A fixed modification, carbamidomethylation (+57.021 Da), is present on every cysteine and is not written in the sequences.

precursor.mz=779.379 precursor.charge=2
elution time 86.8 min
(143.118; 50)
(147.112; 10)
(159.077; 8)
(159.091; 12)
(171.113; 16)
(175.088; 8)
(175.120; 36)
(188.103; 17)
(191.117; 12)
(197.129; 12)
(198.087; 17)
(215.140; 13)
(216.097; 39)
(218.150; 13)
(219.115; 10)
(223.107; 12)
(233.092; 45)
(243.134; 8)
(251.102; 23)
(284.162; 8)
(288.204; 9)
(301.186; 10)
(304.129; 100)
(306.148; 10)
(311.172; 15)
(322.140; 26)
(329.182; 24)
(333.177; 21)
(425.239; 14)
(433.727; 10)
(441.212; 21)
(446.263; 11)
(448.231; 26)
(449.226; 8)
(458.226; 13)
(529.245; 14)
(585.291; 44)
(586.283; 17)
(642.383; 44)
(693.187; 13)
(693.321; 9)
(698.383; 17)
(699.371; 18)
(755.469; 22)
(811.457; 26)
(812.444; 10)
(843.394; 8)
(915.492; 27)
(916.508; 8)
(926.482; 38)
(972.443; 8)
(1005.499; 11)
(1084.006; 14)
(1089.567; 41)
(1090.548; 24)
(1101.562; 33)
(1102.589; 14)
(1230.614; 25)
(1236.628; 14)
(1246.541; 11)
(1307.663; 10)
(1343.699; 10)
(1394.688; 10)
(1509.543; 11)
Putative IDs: {"YSAFYN[Deamidated]LLHCLR": 0.95}
Modifications: deamidation on N6
Chemical formula: C72H104N18O19S
Measured neutral mass: 1556.743 Da
Residues whose order the peaks leave open: none
Labelled peaks: 175.120 y1, 288.204 y2, 448.231 y3, 585.291 y4, 698.383 y5, 811.457 y6, 926.482 y7, 1089.567 y8, 1236.628 y9, 1307.663 y10, 1394.688 y11, 251.102 b2, 322.140 b3, 233.092 b2-H2O, 304.129 b3-H2O, 223.107 a2

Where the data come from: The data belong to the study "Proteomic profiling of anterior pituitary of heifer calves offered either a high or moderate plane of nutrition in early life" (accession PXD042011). Derived from Bos taurus. Conditions of this sample: material: anterior pituitary; time: 21 weeks of age. Protein cleavage by trypsin. Instrument and fragmentation method: Q Exactive HF, HCD.